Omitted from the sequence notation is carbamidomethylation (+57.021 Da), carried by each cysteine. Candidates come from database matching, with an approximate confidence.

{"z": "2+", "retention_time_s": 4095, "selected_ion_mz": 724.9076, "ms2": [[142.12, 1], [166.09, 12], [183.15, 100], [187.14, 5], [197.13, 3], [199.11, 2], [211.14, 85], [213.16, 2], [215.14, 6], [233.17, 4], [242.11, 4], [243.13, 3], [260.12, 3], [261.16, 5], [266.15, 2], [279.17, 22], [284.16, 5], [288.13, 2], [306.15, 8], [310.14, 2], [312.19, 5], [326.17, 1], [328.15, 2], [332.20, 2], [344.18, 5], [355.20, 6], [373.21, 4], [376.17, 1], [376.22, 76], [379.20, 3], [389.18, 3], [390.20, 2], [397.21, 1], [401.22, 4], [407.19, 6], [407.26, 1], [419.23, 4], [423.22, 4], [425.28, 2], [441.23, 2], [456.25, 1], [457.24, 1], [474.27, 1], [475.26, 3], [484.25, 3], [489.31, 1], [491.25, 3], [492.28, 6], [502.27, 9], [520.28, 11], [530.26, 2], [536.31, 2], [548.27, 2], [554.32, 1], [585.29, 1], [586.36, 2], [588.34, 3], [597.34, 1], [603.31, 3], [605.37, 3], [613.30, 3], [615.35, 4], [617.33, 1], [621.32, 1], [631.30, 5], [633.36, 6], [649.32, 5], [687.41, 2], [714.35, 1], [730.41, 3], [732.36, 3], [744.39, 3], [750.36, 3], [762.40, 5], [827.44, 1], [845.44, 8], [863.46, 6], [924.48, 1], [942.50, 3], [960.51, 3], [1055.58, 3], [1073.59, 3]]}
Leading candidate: LTSAFIETPIPLF (secure, 99%)
Share of listed intensity explained: 50%
Bonds covered: 10 of 12
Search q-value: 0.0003
Organism: Homo sapiens
Neutral mass: 1447.801 Da
Order not shown by the fragments: L1-T2, S3-A4
Identified fragments: y3 = 376.22, y2 = 279.17, y1 = 166.09, b5 = 520.28, b5-H2O = 502.27, b8-H2O = 845.44, internal SAF = 306.15, internal TSAF = 407.19, b2 = 215.14, b8 = 863.46, b6 = 633.36, b4-H2O = 355.20, a5 = 492.28, b3-H2O = 284.16, a2 = 187.14, b7 = 762.40, internal TPI = 312.19, y2-H2O = 261.16, internal IET = 344.18, internal SAFI = 419.23, b4 = 373.21, b6-H2O = 615.35, internal TSA-H2O = 242.11, b7-H2O = 744.39, b9-H2O = 942.50, b10 = 1073.59, internal FIET = 491.25, b10-H2O = 1055.58, b2-H2O = 197.13, internal TSA = 260.12, a6 = 605.37, b9 = 960.51, internal FIE = 390.20, internal SAF-H2O = 288.13, internal ETP-H2O = 310.14, y6 = 687.41, internal AFI = 332.20, y5 = 586.36, internal ETP = 328.15, y4 = 489.31, internal IET-H2O = 326.17

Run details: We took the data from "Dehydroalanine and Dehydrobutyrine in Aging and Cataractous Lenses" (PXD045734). The sample under study is from Homo sapiens. Experimental condition: material: lens fiber cells; extract: urea-insoluble fraction; lens region: cortex. The peptides come from proteins digested with trypsin. Acquisition details: instrument Q Exactive, fragmentation HCD.